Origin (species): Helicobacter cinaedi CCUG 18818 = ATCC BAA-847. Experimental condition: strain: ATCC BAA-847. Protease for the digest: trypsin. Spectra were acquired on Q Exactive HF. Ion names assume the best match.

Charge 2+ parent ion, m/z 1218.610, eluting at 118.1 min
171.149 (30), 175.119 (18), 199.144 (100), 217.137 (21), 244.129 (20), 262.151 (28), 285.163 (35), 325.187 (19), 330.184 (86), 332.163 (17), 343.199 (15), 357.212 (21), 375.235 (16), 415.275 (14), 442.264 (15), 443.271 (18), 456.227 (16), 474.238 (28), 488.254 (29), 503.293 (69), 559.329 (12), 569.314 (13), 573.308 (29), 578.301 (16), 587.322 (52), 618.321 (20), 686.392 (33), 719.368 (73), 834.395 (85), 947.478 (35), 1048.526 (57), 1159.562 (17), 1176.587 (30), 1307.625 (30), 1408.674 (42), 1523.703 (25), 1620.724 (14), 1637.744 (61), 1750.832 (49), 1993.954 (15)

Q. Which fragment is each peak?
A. 175.119 is y1, 262.151 is y2, 375.235 is y3, 503.293 is y4, 618.321 is y5, 719.368 is y6, 834.395 is y7, 947.478 is y8, 1048.526 is y9, 1176.587 is y10, 1307.625 is y11, 1408.674 is y12, 1523.703 is y13, 1637.744 is y14, 1750.832 is y15, 1993.954 is y18, 199.144 is b2, 330.184 is b3, 443.271 is b4, 587.322 is b6, 686.392 is b7, 1159.562 is y10-NH3, 1620.724 is y14-NH3, 569.314 is b6-H2O, 171.149 is a2, 415.275 is a4, 559.329 is a6, 244.129 is int SGV, 325.187 is int QTI-H2O, 332.163 is int MIS, 343.199 is int QTI, 357.212 is int ISGV, 474.238 is int MQTI

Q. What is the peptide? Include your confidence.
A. VVMISGVINDTMQTIDTDQLSR
Confidence in the match: 0.99

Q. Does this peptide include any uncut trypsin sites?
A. None.

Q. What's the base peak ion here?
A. m/z 199.144 is identified as b2, representing the first 2 residues (VV), charge 1+.

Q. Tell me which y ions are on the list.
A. y1, y2, y3, y4, y5, y6, y7, y8, y9, y10, y11, y12, y13, y14, y15 and y18.

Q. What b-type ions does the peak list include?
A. b2, b3, b4, b6 and b7.